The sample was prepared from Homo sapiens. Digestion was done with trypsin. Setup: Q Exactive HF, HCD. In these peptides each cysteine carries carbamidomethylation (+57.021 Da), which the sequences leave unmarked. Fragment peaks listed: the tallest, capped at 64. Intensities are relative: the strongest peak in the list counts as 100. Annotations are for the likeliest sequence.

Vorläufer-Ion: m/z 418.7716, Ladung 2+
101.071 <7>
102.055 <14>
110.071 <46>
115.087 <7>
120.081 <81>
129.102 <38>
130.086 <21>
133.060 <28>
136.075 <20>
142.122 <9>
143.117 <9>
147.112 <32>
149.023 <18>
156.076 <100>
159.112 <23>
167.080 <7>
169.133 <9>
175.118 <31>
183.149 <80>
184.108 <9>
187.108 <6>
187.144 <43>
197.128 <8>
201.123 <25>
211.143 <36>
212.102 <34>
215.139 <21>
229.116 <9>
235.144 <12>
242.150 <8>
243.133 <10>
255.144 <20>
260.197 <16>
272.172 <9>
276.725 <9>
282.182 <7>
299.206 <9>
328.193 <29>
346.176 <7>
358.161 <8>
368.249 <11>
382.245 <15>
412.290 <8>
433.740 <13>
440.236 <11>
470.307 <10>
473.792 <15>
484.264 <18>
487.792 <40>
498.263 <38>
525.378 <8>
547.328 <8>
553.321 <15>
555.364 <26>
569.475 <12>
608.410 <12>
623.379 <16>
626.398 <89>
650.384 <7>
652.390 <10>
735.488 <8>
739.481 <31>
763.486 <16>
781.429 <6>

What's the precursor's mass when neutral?
835.529 Da, obtained as 2 × (m/z − 1.00728).

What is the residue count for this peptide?
8 residues in total.

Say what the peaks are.
y1	175.12
y2	272.17
y5	555.36
y6	626.40
y7	739.48
b2	211.14
b3	282.18
y2-NH3	255.14
a2	183.15
LAG internal	242.15

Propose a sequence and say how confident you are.
PLAGIIPR [98%]

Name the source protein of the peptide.
Kinesin-like protein KIF11 (KIF11, P52732), residues 131 to 138.

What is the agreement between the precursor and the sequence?
Error +0.8 ppm vs. calculated m/z 418.7713.

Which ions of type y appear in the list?
y1, y2, y5, y6 and y7.

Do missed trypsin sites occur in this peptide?
Zero.